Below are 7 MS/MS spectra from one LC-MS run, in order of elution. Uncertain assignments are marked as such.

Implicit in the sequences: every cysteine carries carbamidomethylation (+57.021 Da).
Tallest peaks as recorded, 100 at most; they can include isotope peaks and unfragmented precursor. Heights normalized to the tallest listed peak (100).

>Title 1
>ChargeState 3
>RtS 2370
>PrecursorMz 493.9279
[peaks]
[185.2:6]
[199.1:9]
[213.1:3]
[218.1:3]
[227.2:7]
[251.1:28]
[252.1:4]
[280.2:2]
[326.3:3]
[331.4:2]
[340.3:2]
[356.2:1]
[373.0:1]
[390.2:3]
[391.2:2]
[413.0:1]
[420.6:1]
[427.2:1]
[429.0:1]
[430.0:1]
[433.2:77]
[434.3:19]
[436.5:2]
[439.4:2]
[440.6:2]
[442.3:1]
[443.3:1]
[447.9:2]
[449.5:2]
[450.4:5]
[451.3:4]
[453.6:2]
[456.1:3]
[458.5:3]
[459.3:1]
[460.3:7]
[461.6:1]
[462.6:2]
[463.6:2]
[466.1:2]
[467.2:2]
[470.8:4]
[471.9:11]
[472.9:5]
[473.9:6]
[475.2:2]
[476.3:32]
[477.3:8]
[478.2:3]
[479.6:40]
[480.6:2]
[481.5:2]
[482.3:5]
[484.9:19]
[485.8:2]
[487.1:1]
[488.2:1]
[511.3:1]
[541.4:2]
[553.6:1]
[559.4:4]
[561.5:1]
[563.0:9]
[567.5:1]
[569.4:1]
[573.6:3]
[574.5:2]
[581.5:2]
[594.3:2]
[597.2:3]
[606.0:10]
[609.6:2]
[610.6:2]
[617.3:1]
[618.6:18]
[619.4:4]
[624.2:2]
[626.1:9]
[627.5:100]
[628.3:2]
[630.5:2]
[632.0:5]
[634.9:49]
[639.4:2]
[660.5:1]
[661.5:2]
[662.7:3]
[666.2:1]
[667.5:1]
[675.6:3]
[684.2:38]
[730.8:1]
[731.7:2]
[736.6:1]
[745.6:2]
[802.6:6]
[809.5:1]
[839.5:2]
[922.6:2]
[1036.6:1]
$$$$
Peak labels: none made
Interpretation: no peptide assigned

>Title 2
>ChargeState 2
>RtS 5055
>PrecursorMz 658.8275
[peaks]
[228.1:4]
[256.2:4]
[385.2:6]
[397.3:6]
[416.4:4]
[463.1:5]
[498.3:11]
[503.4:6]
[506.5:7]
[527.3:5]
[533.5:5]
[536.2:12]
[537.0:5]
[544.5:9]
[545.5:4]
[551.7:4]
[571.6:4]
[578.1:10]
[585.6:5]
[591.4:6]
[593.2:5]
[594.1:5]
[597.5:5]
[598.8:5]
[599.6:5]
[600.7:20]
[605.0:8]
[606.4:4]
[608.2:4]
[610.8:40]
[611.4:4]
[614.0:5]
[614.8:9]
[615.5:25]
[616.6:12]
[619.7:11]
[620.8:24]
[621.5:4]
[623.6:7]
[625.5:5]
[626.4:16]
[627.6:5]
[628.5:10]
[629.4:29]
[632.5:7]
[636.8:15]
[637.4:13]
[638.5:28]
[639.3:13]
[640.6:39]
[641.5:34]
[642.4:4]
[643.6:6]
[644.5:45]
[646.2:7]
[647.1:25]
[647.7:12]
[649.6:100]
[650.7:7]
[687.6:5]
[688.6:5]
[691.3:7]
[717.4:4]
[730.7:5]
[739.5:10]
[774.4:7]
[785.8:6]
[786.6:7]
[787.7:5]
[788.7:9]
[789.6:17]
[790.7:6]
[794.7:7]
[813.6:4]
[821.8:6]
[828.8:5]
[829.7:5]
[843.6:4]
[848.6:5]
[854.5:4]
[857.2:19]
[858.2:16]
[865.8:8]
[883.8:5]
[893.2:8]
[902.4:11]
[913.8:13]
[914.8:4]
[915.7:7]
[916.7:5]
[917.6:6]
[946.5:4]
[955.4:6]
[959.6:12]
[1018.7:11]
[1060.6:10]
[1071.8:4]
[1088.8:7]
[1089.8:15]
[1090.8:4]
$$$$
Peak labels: 397.3 -> b4-H2O+; 578.1 -> b5+; 626.4 -> y5+; 627.6 -> y5+ 13C; 649.6 -> precursor-H2O++; 691.3 -> b6+; 739.5 -> y6+; 854.5 -> b7+; 902.4 -> y7+; 955.4 -> b8+; 959.6 -> y8+; 1060.6 -> y9+
Interpretation: (carb)-NVTGYLYTNTK [70%] or something else [30%]

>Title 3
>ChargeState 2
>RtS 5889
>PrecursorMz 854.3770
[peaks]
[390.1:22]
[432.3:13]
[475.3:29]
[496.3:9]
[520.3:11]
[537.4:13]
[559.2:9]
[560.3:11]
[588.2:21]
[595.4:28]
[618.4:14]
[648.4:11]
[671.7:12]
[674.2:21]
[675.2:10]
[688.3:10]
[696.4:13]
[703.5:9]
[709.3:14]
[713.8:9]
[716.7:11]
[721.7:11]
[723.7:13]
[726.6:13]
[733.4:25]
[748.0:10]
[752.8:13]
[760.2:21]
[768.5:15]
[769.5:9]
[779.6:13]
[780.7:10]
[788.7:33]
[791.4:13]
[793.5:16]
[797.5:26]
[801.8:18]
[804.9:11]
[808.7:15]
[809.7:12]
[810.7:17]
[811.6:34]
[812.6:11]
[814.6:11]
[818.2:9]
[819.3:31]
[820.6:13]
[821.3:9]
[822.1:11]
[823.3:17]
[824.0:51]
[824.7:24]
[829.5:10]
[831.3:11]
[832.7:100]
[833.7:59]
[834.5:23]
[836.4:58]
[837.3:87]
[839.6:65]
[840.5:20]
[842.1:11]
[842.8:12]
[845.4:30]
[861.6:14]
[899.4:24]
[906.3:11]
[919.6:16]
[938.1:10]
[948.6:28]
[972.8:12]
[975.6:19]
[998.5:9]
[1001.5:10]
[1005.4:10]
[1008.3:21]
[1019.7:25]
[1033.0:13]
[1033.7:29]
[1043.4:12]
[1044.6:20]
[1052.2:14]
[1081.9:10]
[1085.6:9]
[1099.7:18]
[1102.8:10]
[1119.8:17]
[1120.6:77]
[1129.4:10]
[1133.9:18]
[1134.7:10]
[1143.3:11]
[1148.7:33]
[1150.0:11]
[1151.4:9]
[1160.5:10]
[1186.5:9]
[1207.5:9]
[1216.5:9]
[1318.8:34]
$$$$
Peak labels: 390.1 -> y3+; 475.3 -> b5+; 560.3 -> a6+; 588.2 -> b6+; 618.4 -> y5+; 733.4 -> y6+; 845.4 -> precursor-H2O++; 919.6 -> y7+; 975.6 -> b9+; 1033.7 -> y8+; 1120.6 -> y9+; 1318.8 -> b12+
Interpretation: (carb)-AGSTDISNWDDINEK [85%] or something else [15%]
Protein match: Uncharacterized lipoprotein YerH (yerH, O34629)
Protein positions: 265-279
Residues whose order the peaks leave open: A1-D5, D11-I12, N13-K15

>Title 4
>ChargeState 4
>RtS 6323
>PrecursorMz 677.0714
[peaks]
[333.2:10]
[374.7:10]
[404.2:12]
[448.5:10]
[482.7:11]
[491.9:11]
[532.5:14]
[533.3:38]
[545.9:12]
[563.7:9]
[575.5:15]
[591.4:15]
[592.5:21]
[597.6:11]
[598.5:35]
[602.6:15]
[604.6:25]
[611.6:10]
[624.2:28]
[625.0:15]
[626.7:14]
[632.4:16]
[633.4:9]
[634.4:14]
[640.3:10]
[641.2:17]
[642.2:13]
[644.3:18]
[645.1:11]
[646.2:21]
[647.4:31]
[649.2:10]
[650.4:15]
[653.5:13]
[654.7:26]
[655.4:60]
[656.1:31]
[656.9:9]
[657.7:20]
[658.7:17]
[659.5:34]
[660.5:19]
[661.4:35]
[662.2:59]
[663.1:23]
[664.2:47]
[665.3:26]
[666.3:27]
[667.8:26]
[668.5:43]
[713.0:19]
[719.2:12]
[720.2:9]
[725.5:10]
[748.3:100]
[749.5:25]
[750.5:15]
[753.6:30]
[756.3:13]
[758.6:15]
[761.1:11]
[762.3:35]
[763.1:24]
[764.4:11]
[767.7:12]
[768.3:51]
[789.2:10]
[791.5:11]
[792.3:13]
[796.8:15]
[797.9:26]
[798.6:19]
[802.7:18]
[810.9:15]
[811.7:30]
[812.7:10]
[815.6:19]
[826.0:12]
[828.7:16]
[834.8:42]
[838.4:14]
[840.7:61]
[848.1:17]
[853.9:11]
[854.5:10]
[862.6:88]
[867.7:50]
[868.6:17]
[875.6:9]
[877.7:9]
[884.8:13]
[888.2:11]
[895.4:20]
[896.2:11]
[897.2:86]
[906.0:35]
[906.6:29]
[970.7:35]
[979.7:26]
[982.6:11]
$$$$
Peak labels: none made
Interpretation: no reliable match

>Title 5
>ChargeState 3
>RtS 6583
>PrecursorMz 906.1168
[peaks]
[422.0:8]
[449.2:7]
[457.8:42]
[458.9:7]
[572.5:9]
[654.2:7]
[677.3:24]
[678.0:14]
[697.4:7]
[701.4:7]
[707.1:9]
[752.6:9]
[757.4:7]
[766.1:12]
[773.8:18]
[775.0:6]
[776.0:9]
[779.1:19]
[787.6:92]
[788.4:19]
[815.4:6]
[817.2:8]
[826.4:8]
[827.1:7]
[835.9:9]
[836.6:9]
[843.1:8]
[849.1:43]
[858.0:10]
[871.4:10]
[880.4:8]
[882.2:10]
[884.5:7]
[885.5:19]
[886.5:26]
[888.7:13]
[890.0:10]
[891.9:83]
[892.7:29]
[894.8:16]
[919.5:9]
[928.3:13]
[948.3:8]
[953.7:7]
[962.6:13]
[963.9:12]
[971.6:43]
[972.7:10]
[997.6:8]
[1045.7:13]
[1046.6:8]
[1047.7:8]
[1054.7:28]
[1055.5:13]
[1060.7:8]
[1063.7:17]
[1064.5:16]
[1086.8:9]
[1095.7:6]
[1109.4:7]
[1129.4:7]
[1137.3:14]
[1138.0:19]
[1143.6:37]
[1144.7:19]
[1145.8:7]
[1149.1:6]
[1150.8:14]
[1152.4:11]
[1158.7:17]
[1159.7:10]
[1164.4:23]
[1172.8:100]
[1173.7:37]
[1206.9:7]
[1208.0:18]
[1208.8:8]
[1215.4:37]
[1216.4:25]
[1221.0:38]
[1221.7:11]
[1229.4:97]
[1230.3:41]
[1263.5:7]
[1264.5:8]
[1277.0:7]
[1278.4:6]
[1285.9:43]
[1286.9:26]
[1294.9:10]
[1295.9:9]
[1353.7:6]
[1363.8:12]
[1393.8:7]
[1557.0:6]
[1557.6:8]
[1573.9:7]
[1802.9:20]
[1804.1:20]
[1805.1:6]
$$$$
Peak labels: 457.8 -> b8++; 572.5 -> y11++ or b5+; 654.2 -> y12++; 677.3 -> b11++; 757.4 -> y7-H2O+; 787.6 -> b13++; 835.9 -> b14++; 849.1 -> y23+++; 884.5 -> b15++; 886.5 -> a8+; 928.3 -> b16++; 962.6 -> b17-H2O++; 971.6 -> b17++; 1054.7 -> b19-H2O++; 1063.7 -> b19++; 1137.3 -> b20++; 1143.6 -> y11+; 1144.7 -> y11+ 13C; 1172.8 -> b21++; 1229.4 -> b22++; 1285.9 -> b23++; 1353.7 -> b11+; 1363.8 -> y13+; 1573.9 -> b13+; 1802.9 -> y16+; 1804.1 -> y16+ 13C
Interpretation: (carb)-EATARARDYFEGYPPSSPSFAILK [40%] or something else [60%]

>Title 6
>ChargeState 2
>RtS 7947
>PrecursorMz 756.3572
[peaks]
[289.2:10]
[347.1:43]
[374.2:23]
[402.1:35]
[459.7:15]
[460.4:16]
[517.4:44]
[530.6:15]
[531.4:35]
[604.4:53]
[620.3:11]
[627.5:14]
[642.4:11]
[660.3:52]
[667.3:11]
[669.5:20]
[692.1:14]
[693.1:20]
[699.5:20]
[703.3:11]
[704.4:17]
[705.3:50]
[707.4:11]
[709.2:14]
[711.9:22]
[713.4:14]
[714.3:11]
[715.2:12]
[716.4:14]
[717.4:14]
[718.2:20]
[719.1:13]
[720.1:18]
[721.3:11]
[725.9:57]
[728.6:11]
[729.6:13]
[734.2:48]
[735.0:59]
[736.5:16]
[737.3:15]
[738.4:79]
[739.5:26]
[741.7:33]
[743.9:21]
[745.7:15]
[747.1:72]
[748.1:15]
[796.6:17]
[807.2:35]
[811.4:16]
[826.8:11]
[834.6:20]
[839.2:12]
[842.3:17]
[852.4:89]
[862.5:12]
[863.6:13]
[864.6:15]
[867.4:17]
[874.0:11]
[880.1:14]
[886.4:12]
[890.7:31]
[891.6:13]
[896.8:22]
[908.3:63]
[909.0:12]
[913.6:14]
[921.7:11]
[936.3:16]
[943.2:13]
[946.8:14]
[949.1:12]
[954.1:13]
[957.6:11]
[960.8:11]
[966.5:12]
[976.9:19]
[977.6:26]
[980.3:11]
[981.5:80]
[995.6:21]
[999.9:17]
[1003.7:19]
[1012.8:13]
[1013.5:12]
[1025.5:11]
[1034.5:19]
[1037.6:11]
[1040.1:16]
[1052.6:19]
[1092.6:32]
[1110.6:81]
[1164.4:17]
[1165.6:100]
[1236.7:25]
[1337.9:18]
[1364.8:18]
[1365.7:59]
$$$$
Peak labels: 289.2 -> b2+; 347.1 -> y3+; 374.2 -> a3+; 402.1 -> b3+; 460.4 -> y4+; 517.4 -> y5+; 531.4 -> b4+; 604.4 -> y6+; 660.3 -> b5+; 669.5 -> y12++; 705.3 -> y7+; 747.1 -> precursor-H2O++; 807.2 -> b6+; 852.4 -> y8+; 908.3 -> b7+; 981.5 -> y9+; 995.6 -> b8+; 1034.5 -> b9-H2O+; 1052.6 -> b9+; 1110.6 -> y10+; 1165.6 -> b10+; 1236.7 -> b11+; 1365.7 -> b12+
Interpretation: (carb)-MNIEEFTSGLAEK [90%]
Protein match: Ribosomal RNA small subunit methyltransferase G (rsmG, P25813)
Protein positions: 1-13
Residues whose order the peaks leave open: none

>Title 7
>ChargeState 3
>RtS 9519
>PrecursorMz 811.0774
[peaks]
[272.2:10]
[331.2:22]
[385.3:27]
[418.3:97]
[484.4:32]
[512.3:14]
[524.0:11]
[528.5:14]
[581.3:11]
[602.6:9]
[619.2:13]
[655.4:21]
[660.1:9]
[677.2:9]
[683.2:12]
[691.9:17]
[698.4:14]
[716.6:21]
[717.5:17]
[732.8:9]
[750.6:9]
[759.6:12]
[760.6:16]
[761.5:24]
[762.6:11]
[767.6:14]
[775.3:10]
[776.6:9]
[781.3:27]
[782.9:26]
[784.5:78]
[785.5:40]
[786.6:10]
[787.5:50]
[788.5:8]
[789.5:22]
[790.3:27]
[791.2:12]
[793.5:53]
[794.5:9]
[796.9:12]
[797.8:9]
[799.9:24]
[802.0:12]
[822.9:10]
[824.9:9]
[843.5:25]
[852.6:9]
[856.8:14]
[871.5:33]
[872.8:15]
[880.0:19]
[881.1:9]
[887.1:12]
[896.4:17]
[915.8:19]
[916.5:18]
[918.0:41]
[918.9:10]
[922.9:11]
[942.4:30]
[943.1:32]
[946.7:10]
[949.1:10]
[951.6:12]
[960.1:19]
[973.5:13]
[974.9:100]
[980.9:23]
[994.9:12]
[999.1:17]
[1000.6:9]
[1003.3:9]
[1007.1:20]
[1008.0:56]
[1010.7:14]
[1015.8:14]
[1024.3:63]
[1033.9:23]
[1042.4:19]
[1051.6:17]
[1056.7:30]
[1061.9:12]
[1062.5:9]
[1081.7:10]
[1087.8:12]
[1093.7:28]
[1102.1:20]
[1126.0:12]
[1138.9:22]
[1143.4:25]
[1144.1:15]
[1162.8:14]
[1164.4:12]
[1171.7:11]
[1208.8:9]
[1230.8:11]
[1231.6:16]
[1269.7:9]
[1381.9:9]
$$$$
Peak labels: 272.2 -> b2+; 331.2 -> y3+; 385.3 -> b3+; 418.3 -> y4+; 484.4 -> b4+; 716.6 -> y7+; 781.3 -> y15++; 784.5 -> b6+; 785.5 -> b6+ 13C; 787.5 -> y8+; 788.5 -> y8+ 13C; 822.9 -> b14++; 871.5 -> b7+; 915.8 -> b16++; 918.0 -> y17++; 974.9 -> y18++; 1008.0 -> b18++; 1024.3 -> y19++; 1143.4 -> b21++; 1269.7 -> b11+
Interpretation: (carb)-IDIVNWSSDPVEFVANALSPSK [85%] or something else [15%]
Protein match: Transcription termination/antitermination protein NusA (nusA, P32727)
Protein positions: 270-291
Residues whose order the peaks leave open: I1-D2, S8-V11, E12-V14, A17-L18, P20-S21

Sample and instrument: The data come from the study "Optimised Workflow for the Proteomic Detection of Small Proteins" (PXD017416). Taxon: Bacillus subtilis subsp. subtilis str. 168. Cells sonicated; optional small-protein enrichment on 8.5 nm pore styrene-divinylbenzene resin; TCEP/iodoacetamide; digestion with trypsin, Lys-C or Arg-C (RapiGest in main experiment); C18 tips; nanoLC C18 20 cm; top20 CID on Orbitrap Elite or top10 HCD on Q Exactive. Sample details: strain: 168 trp+; material: cells; extract: Lys-C digest; method: LTQ Orbitrap Elite, CID. Proteins were cut into peptides with trypsin. Fragmentation | CID. Low-resolution MS/MS; allow 0.5 m/z on fragment masses.